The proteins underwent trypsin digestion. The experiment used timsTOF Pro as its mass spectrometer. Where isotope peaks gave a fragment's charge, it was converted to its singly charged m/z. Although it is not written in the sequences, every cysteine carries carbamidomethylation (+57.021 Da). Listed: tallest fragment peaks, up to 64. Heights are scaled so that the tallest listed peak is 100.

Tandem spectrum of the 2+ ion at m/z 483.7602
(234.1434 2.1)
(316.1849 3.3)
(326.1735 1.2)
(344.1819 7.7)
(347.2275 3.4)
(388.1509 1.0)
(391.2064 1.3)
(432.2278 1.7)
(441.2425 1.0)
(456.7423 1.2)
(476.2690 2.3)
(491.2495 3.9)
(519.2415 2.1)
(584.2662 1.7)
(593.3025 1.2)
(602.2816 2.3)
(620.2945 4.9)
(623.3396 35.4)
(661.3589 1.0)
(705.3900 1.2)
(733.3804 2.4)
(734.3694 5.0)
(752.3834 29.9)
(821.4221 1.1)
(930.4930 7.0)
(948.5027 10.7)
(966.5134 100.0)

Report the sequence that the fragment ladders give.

Converting the precursor at m/z 483.7602 (2+) to neutral mass gives 965.506 Da.

y ladder (C-terminus first), start = water + proton (19.018):
y2 234.1434: +215.1256 = a gap, perhaps K + S
y3 347.2275: +113.0841 = L/I
y4 476.2690: +129.0415 = E
y5 623.3396: +147.0706 = F
y6 752.3834: +129.0438 = E
Last y ion to whole peptide (MH+): 214.13 = a gap, perhaps L/I + T

Here is the b series, read from the N-terminus and starting from a proton (1.007):
b? 344.1819: +343.1746 = an open gap
b? 491.2495: +147.0676 = F
b? 620.2945: +129.0450 = E
b? 733.3804: +113.0859 = L/I
End of the b ladder to MH+ - H2O: 215.12 = a gap, perhaps K + S

Together the steps give (214.13 Da)EFEL(215.1256 Da), with each open stretch written as its mass. L stands for leucine or isoleucine, which have the same mass.

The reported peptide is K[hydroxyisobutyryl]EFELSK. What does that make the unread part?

The gap of 214.13 is K[hydroxyisobutyryl], calculated 214.132.
The gap of 215.1256 is SK, calculated 215.127.
Calculated mass 965.507 Da; observed 965.506 Da.

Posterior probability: 90%
Identified fragments: 966.5134 [p], 623.3396 [y5], 752.3834 [y6], 344.1819 [b2], 734.3694 [y6-H2O], 620.2945 [b4], 491.2495 [b3], 347.2275 [y3], 316.1849 [a2], 733.3804 [b5], 602.2816 [b4-H2O], 476.2690 [y4], 234.1434 [y2], 519.2415 [internal-EFEL], 326.1735 [b2-H2O]